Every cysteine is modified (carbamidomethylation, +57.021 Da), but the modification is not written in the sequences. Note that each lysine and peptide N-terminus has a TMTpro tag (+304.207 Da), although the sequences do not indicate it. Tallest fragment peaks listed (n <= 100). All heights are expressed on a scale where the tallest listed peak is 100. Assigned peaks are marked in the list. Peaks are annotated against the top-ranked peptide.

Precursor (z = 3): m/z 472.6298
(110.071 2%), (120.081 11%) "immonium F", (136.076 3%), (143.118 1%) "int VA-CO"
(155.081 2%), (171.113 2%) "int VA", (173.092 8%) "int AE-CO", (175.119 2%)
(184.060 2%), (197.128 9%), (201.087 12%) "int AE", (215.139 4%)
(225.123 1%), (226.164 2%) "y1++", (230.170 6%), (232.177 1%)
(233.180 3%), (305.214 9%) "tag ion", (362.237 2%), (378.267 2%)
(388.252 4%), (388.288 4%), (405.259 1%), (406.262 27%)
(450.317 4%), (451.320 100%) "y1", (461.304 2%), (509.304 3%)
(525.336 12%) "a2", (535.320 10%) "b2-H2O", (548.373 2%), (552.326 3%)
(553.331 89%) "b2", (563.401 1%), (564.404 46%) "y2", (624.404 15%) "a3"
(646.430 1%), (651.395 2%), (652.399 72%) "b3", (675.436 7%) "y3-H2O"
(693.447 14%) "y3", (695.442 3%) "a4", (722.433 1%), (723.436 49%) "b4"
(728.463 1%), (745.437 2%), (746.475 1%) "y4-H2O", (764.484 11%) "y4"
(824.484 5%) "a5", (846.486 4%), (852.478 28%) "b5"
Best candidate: FTVAELK [more likely than not]; alternatively TFVAELK [less likely]

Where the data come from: Sample origin: Rattus norvegicus. Sample details: material: hippocampus; time: young adult (8 weeks old at start); tmt mix: ethanol gavage and water gavage rats; fraction: 10. Enzymatic digestion was performed using trypsin. Analysis was carried out on Q Exactive HF.